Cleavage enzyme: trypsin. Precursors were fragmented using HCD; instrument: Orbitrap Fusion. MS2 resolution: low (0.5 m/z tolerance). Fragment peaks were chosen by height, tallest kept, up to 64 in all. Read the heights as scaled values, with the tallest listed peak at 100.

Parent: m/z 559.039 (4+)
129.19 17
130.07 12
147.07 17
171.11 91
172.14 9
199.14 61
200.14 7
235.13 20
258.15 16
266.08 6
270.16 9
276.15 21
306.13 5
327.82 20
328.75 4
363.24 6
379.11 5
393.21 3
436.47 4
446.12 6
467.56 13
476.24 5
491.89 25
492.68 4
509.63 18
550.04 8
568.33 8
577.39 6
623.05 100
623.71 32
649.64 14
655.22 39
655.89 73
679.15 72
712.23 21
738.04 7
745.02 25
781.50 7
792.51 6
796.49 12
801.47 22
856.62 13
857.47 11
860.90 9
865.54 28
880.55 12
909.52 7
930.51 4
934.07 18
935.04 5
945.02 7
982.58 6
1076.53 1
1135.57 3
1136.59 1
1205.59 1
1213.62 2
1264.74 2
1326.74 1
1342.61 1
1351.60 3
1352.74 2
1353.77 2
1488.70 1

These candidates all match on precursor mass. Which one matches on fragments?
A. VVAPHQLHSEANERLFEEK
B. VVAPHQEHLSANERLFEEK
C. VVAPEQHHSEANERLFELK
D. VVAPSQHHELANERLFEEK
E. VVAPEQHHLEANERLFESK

It is A, VVAPHQLHSEANERLFEEK. b and y ions matched: 22 for A, 20 for B, 15 for C, 17 for D and 12 for E.

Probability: 99%
Peak identities:
147.07 → y1
276.15 → y2
1135.57 → y9
568.33 → y9^2+
1264.74 → y10
1351.60 → y11
1488.70 → y12
745.02 → y12^2+
801.47 → y13^2+
934.07 → y15^2+
623.05 → y15^3+
982.58 → y16^2+
655.22 → y16^3+
679.15 → y17^3+
712.23 → y18^3+
199.14 → b2
270.16 → b3
550.04 → b10^2+
129.19 → y1-H2O
258.15 → y2-H2O
792.51 → y13-H2O^2+
856.62 → y14-H2O^2+
171.11 → a2
649.64 → y16-H2O^3+ or y16-NH3^3+
865.54 → y14^2+ or b8-NH3
1136.59 → y9 isotope
1352.74 → y11 isotope